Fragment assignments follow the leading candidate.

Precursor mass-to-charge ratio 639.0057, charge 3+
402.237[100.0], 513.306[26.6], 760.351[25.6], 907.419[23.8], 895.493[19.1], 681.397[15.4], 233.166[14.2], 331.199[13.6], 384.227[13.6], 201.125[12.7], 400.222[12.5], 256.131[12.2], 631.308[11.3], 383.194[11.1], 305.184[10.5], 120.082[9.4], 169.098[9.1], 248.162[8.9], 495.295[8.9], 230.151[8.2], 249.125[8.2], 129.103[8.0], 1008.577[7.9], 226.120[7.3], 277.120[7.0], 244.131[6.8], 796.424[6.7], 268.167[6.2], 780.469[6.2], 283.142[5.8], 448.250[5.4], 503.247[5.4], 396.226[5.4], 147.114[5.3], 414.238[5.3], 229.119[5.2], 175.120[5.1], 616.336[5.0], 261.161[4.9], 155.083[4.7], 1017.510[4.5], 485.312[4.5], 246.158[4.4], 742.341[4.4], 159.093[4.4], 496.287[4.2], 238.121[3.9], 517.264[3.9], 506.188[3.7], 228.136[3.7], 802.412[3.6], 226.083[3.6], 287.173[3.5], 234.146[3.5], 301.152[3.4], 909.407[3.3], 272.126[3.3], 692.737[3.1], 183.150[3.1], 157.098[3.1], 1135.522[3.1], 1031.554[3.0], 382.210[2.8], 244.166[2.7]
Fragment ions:
- 120.08: Imm-F
- 129.10: a2
- 147.11: y1
- 155.08: int PG
- 157.10: b2
- 169.10: int PA
- 201.13: int DL-CO
- 229.12: int DL
- 230.15: y2-H2O
- 233.17: int LF-CO
- 238.12: int PGT-H2O
- 244.13: a3
- 248.16: y2
- 249.13: int FE-CO
- 256.13: int PGT
- 261.16: int LF
- 268.17: int PAV
- 272.13: b3
- 277.12: int FE
- 287.17: y3-H2O
- 301.15: int GDK
- 305.18: y3
- 382.21: b4-H2O
- 383.19: b4-NH3
- 384.23: y4-H2O
- 400.22: b4
- 402.24: y4
- 414.24: int GDKL
- 448.25: b9 2+
- 485.31: a5
- 495.30: b5-H2O
- 506.19: int FEND
- 513.31: b5
- 517.26: y5
- 631.31: y6
- 681.40: b7
- 742.34: y7-H2O
- 760.35: y7
- 780.47: b8
- 895.49: b9
- 907.42: y8
- 1008.58: b10
Candidates:
1) VGDKLPAVDLFENDPGTK	0.99
PTMs: none; Error: +11.4 ppm; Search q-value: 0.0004; Species: Mytilus galloprovincialis; Measured neutral mass: 1913.995 Da; Residues the ladder does not order: V1-G2, P6-A7

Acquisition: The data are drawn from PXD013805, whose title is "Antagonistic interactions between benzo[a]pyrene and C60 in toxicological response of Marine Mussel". The sample was obtained from Mytilus galloprovincialis. Recorded for this sample: material: digestive gland. The proteins had been digested by trypsin. Note that the instrument was LTQ Orbitrap Velos.